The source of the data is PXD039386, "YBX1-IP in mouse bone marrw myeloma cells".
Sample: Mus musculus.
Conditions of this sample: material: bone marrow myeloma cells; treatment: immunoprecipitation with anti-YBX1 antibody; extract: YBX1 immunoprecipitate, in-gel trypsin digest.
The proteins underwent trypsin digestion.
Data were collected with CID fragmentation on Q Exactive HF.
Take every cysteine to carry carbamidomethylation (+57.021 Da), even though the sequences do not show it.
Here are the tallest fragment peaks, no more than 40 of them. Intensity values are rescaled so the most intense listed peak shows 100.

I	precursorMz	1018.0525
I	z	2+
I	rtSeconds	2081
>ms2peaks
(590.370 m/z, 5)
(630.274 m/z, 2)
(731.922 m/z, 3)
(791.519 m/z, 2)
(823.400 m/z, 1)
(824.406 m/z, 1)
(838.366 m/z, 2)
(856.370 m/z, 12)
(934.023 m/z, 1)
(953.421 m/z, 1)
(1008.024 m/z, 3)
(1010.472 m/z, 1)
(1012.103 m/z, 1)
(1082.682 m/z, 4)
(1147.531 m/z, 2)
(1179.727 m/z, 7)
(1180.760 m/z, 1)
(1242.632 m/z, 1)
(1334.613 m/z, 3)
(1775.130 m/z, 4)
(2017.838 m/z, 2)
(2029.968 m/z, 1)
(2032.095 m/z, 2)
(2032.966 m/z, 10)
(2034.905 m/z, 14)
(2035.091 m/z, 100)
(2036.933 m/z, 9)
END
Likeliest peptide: GSLGEEGPEPPPPPPLPLVR
Match probability: 0.90
PTMs: none
Calculated mass: 2034.0786 Da
Error: +5.8 ppm
Backbone bonds with an ion: 6 of 19
Source protein: Nuclear factor of activated T-cells, cytoplasmic 4 (Nfatc4, Q8K120)
Species: Mus musculus
Ions assigned: y11++ (590.370), b7 (630.274), y14++ (731.922), y7 (791.519), b9-H2O (838.366), b9 (856.370), b10 (953.421), y10 (1082.682), b12 (1147.531), y11 (1179.727), p (2035.091)